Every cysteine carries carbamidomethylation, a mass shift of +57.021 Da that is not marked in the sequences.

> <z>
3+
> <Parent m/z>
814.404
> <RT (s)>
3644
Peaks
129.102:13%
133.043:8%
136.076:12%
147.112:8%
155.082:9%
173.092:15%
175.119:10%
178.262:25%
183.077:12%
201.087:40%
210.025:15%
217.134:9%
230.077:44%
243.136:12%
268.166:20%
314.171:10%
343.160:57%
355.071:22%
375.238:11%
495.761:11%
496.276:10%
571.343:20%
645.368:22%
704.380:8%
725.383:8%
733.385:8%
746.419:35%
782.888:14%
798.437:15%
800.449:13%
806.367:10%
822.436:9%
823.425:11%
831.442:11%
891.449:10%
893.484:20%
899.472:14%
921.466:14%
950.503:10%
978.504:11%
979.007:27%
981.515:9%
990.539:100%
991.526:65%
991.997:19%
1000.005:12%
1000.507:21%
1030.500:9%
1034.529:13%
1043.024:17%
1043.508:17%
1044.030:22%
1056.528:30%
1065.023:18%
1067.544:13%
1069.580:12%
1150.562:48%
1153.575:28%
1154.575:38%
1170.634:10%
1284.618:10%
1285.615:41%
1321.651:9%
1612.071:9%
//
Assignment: EAIEGTYIDKK(+43.01)CPFTGNVSIR
Assignment confidence: 0.65
Other candidates: EAIEGTYIDK(+43.01)KCPFTGNVSIR - 0.25
Same sequence; the site is what is uncertain.
Precursor neutral mass: 2440.190 Da
Identified fragments for the leading candidate:
990.539,y9
1150.562,y10
201.087,b2
746.419,y7
645.368,y6
1000.507,y17^2+ 13C
893.484,y8
173.092,a2
782.888,y13^2+
183.077,b2-18
136.076,imm(Y)
1000.005,y17^2+
375.238,y3
175.119,y1
314.171,b3
1321.651,y11
725.383,y12^2+
133.043,imm(C(cam))

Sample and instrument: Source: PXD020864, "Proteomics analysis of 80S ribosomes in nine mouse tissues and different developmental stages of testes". Derived from Mus musculus. Sample conditions: material: kidney; time: adult; extract: 80S ribosome (monosome) proteins. Protein cleavage by trypsin. Spectra from Orbitrap Fusion Lumos, fragmentation method HCD.